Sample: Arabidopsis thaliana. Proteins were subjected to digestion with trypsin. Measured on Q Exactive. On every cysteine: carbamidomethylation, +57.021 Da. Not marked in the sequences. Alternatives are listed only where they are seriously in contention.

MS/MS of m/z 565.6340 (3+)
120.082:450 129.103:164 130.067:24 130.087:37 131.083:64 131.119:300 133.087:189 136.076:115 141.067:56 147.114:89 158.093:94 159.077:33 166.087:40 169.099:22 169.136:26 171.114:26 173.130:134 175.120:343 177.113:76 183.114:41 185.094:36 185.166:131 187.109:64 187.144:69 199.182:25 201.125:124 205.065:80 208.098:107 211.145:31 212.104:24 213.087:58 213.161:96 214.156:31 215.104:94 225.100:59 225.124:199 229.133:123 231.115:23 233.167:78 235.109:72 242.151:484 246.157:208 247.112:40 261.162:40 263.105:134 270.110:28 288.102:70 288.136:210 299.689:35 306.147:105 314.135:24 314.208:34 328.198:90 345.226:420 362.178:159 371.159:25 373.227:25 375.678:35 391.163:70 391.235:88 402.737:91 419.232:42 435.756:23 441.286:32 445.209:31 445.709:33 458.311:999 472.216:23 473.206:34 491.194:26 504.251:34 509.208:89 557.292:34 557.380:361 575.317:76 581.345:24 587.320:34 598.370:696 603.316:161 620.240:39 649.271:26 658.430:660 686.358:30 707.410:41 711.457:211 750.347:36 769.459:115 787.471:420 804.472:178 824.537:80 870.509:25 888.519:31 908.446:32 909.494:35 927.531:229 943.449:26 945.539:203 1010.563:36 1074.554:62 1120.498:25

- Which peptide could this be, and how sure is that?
  LQFDVM[Oxidation]GTETVLVAR (0.99)

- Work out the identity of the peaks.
  immonium F	120.082
int GT-CO	131.083
int GT-H2O	141.067
y1-NH3	158.093
int GT	159.077
int VA	171.114
int TV-CO	173.130
y1	175.120
int TV-H2O	183.114
int VL-CO	185.166
int DV-CO	187.109
int TV	201.125
int M[Oxidation]G	205.065
int VL	213.161
a2	214.156
int DV	215.104
b2-NH3	225.124
y2-NH3	229.133
int FD-CO	235.109
b2	242.151
y2	246.157
int VM[Oxidation]	247.112
int FD	263.105
int TVL	314.208
y3-NH3	328.198
y3	345.226
int QFD	391.163
y8-H2O++	435.756
y4-NH3	441.286
y4	458.311
b4	504.251
int FDVM[Oxidation]	509.208
y5	557.380
a5	575.317
y11-H2O++	587.320
b5	603.316
y6	658.430
b6-CH4SO	686.358
b6	750.347
y7-H2O	769.459
y7	787.471
y8-H2O	870.509
y8	888.519
y9-H2O	927.531
y9	945.539
b10-H2O	1120.498